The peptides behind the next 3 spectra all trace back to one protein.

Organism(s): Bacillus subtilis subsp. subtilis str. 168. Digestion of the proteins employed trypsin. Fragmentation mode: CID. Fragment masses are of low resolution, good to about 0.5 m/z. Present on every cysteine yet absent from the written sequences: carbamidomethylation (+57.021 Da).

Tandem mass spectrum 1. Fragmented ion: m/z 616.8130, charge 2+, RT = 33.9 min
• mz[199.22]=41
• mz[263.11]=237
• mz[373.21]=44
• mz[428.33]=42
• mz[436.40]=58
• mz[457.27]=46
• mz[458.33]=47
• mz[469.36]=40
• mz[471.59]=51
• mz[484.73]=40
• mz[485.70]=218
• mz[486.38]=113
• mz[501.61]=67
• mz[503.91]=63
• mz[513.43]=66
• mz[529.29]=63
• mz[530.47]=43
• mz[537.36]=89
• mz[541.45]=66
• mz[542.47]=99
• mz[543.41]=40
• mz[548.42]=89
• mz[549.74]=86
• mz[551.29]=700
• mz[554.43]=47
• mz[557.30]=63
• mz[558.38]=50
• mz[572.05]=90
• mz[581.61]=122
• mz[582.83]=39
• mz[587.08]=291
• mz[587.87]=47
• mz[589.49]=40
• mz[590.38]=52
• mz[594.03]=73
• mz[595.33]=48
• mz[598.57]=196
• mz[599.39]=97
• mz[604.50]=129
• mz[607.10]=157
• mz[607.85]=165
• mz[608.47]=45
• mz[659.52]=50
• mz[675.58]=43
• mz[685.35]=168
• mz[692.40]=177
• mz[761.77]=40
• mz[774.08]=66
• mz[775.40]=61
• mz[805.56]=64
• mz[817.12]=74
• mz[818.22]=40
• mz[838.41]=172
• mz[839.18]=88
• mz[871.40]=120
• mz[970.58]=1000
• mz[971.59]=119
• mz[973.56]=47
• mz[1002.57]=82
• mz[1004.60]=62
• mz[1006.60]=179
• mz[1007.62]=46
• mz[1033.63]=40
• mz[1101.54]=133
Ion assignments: b10 at 970.58, b11^2+ at 551.29, y2 at 263.11, b10^2+ at 485.70, b7 at 685.35, precursor-18^2+ at 607.85, b11 at 1101.54, b9 at 871.40, b10 isotope at 971.59, y5 at 548.42, b5 at 529.29, y8 at 775.40, b4 at 458.33, y10 at 1033.63
First choice: KAEEAGVDAVML
Estimated confidence: near certain

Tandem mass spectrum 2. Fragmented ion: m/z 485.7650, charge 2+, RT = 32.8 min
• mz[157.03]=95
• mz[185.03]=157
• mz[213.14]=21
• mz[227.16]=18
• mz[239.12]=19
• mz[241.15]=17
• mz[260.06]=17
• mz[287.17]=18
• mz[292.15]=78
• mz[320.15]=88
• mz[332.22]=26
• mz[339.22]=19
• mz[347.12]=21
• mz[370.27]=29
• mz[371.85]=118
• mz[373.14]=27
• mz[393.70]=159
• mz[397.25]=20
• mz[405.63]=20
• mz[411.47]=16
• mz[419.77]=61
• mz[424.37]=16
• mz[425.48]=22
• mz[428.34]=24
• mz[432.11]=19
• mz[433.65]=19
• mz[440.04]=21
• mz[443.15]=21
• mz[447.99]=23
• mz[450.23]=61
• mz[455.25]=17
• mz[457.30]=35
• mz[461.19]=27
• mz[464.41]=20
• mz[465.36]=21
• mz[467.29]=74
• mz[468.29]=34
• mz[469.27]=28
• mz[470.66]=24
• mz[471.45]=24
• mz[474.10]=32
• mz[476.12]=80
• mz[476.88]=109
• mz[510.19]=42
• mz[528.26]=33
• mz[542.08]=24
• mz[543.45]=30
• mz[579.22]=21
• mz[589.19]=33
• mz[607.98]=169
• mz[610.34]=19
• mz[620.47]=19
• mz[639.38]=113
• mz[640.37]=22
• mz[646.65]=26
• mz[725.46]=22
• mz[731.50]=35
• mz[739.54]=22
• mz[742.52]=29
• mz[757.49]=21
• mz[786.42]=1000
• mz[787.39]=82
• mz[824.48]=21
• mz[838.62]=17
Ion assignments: y6 at 786.42, y6^2+ at 393.70, b2 at 185.03, y5 at 639.38, precursor-18^2+ at 476.88, a2 at 157.03, y5^2+ at 320.15, y6 isotope at 787.39, y4 at 510.19, b4 at 461.19, b3 at 332.22, b6 at 725.46, y5 isotope at 640.37, b7 at 824.48, b4-18 at 443.15, y3 at 347.12
First choice: ALFEYTVK
Estimated confidence: near certain

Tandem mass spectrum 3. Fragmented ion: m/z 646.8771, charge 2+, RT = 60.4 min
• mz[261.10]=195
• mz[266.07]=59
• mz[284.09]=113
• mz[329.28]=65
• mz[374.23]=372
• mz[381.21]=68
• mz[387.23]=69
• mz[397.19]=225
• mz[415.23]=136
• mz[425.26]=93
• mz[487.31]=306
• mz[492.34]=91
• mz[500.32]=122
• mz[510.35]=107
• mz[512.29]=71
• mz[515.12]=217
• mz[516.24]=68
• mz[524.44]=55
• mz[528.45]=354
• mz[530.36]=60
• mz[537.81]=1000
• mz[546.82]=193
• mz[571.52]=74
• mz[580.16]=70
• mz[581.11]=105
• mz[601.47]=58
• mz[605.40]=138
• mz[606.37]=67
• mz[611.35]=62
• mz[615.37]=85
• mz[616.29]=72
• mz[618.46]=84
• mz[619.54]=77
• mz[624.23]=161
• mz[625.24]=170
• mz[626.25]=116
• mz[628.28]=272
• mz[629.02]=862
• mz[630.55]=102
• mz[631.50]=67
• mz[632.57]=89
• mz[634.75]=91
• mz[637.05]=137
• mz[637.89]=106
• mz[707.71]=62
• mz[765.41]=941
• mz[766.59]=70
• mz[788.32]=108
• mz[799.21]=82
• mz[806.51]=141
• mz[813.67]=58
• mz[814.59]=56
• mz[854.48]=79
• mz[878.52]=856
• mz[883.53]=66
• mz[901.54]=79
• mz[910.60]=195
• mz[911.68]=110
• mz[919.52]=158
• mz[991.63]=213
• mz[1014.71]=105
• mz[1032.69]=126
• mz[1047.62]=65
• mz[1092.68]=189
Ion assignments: y9-18^2+ at 537.81, y6 at 765.41, y7 at 878.52, y3 at 374.23, b5 at 528.45, y4 at 487.31, b4-18 at 397.19, y8 at 991.63, y2 at 261.10, y9^2+ at 546.82, y9 at 1092.68, b8 at 919.52, b7 at 806.51, b4 at 415.23, b9 at 1032.69, a5 at 500.32, b3-18 at 284.09, b5-18 at 510.35, a6 at 615.37, b8-18 at 901.54, y6 isotope at 766.59, a4 at 387.23
First choice: LSTLIDYLLKN
Estimated confidence: near certain

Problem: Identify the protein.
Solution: 4-hydroxy-tetrahydrodipicolinate synthase (dapA, Q04796).

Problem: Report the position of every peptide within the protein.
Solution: LSTLIDYLLKN (25-35), ALFEYTVK (59-66), KAEEAGVDAVML (92-103).

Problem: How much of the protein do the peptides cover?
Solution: 31 of its 290 residues (11%).